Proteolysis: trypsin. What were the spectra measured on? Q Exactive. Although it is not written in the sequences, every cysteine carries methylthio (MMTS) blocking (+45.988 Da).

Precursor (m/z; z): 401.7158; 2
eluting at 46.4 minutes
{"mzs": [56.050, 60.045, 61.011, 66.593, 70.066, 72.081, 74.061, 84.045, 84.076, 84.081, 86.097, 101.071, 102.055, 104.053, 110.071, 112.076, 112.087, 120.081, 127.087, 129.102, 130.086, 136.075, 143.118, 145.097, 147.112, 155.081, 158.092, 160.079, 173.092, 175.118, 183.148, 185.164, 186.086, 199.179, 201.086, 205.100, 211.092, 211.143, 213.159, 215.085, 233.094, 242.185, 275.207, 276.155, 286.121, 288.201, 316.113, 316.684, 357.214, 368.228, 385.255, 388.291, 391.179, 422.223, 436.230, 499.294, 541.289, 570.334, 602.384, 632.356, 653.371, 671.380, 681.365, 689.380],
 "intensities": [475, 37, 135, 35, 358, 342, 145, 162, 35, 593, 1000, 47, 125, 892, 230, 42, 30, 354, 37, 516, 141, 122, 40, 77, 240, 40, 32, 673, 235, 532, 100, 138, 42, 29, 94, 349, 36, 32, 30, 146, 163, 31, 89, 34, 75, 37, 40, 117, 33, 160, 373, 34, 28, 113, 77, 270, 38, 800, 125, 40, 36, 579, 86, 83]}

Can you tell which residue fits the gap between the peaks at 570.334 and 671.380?
It works out to 101.046, which fits threonine (T) (residue mass 101.048).

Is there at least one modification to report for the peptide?
No, nothing to report.

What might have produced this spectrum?
MTANPLR - very high

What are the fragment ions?
175.118 y1
288.201 y2
385.255 y3
499.294 y4
570.334 y5
671.380 y6
233.094 b2
158.092 y1-NH3
368.228 y3-NH3
653.371 y6-H2O
215.085 b2-H2O
286.121 b3-H2O
205.100 a2
145.097 int TA-CO
155.081 int TA-H2O
173.092 int TA
183.148 int PL-CO
186.086 int AN
211.143 int PL
70.066 imm. P
74.061 imm. T
86.097 imm. L/I
104.053 imm. M
112.087 imm. R-NH3